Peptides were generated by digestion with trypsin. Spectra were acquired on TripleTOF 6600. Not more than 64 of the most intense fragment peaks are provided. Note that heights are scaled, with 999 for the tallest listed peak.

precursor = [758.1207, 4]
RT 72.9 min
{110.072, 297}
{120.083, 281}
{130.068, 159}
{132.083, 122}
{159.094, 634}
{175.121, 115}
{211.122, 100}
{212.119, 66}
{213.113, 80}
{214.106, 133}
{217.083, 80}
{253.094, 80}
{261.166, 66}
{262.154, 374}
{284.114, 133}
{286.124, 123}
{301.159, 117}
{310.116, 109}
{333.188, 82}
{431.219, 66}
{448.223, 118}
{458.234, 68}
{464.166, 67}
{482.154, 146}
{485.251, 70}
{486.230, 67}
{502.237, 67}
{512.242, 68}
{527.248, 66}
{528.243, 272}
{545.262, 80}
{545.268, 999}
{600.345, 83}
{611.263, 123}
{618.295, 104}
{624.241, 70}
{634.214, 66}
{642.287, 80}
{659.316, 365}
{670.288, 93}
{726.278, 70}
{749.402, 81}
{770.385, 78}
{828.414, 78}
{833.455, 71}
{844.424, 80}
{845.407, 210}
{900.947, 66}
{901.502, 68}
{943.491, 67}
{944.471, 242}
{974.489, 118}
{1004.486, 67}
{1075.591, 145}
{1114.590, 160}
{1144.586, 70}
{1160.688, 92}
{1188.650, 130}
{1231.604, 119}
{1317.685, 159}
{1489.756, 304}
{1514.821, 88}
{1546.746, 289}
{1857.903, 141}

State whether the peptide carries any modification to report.
The answer is no.

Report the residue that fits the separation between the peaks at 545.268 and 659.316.
The peaks are 114.048 apart, matching asparagine (N) with residue mass 114.043.

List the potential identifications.
IFDTDRIITIEGDGHDSTVVWNPGESR
Confidence in the match: 99%
Not ruled out: none close

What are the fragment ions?
175.121 y1, 262.154 y2, 448.223 y4, 545.268 y5, 659.316 y6, 944.471 y8, 1144.586 y10, 1231.604 y11, 431.219 b7(2+), 1075.591 b9, 1188.650 b10, 1317.685 b11, 1489.756 b13, 1546.746 b14, 527.248 y5-18, 528.243 y5-17, 642.287 y6-17, 844.424 b7-17, 217.083 DT internal, 253.094 HD internal, 310.116 DGH internal, 110.072 imm H, 120.083 imm F, 159.094 imm W